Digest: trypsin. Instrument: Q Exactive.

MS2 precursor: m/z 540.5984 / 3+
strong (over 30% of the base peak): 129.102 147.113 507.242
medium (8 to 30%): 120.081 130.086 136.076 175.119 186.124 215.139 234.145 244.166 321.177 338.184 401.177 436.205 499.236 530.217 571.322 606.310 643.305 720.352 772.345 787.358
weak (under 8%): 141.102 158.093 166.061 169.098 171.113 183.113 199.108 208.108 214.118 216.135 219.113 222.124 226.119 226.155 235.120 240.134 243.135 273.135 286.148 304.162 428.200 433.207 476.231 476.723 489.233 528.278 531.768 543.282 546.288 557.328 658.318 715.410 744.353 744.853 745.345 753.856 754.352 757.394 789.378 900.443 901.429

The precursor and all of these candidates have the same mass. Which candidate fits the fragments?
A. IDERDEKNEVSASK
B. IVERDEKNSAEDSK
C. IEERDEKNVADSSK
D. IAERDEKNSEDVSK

Result: C, IEERDEKNVADSSK. How many b and y ions match? 4 for A, 3 for B, 13 for C and 3 for D.

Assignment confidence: very strong, 99%
Peak assignments:
- y1 +K, 147.113
- y2 +S, 234.145
- y3 +S, 321.177
- y4 +D, 436.205
- y5 +A, 507.242
- y6 +V, 606.310
- y7 +N, 720.352
- y13^2+, 753.856
- b2 +IE, 243.135
- b4 +ER, 528.278
- b5 +D, 643.305
- b6 +E, 772.345
- b7 +K, 900.443
- y1-18, 129.102
- y1-17, 130.086
- y2-18, 216.135
- y5-18, 489.233
- y13-18^2+, 744.853
- y13-17^2+, 745.345
- b8-17^2+, 499.236
- a2, 215.139
- a6, 744.353
- internal-VA, 171.113
- internal-NV-28, 186.124
- internal-NV, 214.118
- internal-ERD, 401.177
- internal-EERD, 530.217
- y13^2+ isotope, 754.352